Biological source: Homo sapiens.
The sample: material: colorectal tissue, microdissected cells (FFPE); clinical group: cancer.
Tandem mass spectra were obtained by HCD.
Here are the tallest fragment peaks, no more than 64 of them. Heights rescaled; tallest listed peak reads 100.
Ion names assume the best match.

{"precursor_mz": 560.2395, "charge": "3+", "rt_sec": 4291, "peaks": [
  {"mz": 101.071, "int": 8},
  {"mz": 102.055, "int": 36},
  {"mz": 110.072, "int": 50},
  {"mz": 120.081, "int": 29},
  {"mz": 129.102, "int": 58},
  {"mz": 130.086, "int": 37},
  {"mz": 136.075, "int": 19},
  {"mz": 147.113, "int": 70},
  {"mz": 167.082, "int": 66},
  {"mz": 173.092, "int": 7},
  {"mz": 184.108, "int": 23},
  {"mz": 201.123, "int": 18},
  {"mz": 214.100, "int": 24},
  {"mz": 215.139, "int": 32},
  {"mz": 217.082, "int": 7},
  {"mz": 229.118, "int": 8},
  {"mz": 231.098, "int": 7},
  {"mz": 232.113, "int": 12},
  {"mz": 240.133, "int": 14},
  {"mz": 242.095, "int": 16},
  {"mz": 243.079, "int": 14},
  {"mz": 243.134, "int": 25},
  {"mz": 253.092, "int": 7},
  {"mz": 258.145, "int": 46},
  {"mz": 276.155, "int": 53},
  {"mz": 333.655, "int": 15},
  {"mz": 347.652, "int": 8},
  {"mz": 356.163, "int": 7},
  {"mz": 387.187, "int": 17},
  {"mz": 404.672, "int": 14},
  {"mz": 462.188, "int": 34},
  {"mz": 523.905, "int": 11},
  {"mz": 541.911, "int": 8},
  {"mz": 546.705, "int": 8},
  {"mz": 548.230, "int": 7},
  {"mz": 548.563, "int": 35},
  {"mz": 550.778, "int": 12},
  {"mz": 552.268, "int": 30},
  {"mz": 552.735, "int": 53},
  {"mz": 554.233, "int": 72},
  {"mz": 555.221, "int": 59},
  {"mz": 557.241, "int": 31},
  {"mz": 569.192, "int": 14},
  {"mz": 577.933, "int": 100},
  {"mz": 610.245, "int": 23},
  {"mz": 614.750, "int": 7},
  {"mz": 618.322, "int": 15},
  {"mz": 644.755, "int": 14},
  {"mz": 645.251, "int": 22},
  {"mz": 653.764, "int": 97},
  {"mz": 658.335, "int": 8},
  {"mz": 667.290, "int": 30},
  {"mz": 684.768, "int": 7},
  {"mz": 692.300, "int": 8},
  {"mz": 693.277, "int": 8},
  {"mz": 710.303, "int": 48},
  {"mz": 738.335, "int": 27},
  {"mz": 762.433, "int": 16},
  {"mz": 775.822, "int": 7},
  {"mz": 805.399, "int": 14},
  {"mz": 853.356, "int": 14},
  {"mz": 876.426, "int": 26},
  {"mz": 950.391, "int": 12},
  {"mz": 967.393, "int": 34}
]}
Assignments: 147.113 is y1 +K, 276.155 is y2 +E, 552.268 is y4 +FE, 667.290 is y5 +D, 738.335 is y6 +A, 853.356 is y7 +D, 967.393 is y8 +N, 552.735 is y9 2+ +H, 610.245 is y10 2+ +D, 653.764 is y11 2+ +S, 710.303 is y12 2+ +I, 775.822 is y13 2+ +M, 129.102 is y1-H2O, 130.086 is y1-NH3, 258.145 is y2-H2O, 387.187 is y3-H2O, 644.755 is y11-H2O 2+, 645.251 is y11-NH3 2+, 242.095 is b2-H2O, 243.079 is b2-NH3, 356.163 is b3-NH3, 557.241 is b5-H2O, 347.652 is b6-H2O 2+, 404.672 is b7-H2O 2+, 462.188 is b8-H2O 2+, 555.221 is b10-H2O 2+, 693.277 is b12-H2O 2+, 101.071 is a1, 232.113 is a2, 554.233 is precursor-H2O 3+, 201.123 is int. IS, 253.092 is int. DH, 102.055 is immonium E, 110.072 is immonium H, 120.081 is immonium F
Top hit: QMISDHNDADFEEK
Certainty: 0.99
Competing matches: -
Modified residues: none | Precursor error: +1.6 ppm | Bonds covered: 12 of 13 | Protein match: Ubiquitin-associated protein 2-like (UBAP2L, Q14157) | Protein positions: 40-53 | Species: Homo sapiens | Observed mass: 1677.697 Da | Order not fixed by the main ion series: F11-E12